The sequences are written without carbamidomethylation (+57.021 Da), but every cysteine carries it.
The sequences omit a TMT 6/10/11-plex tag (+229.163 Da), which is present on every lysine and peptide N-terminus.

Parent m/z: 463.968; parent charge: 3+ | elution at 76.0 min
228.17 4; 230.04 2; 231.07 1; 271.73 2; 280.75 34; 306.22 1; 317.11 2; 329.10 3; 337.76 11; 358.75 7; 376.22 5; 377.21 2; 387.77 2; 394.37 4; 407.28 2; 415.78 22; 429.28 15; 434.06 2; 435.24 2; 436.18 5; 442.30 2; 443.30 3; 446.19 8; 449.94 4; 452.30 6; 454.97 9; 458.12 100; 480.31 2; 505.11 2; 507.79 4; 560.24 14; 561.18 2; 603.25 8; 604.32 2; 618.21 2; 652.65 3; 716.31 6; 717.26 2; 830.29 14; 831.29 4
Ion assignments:
376.22: y1 +K
560.24: y3 +PS
280.75: y3^2
337.76: y4^2 +N
394.37: y5^2 +L
603.25: b3 +FLI
716.31: b4 +L
358.75: b4^2
830.29: b5 +N
415.78: b5^2
446.19: y2-NH3
458.12: precursor-H2O^3
561.18: y3 M+1
604.32: b3 M+1
717.26: b4 M+1
831.29: b5 M+1
Proposed sequence: FLILNPSK, 95%
Modifications: only the fixed ones | Protein match: Serine/threonine-protein kinase MARK2 (Mark2, Q05512)

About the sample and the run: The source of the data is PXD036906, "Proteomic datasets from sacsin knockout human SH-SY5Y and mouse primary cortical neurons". Source species: Mus musculus. enzyme=trypsin. The technique used to fragment the peptides was CID. Fragment m/z values are accurate only to about 0.5.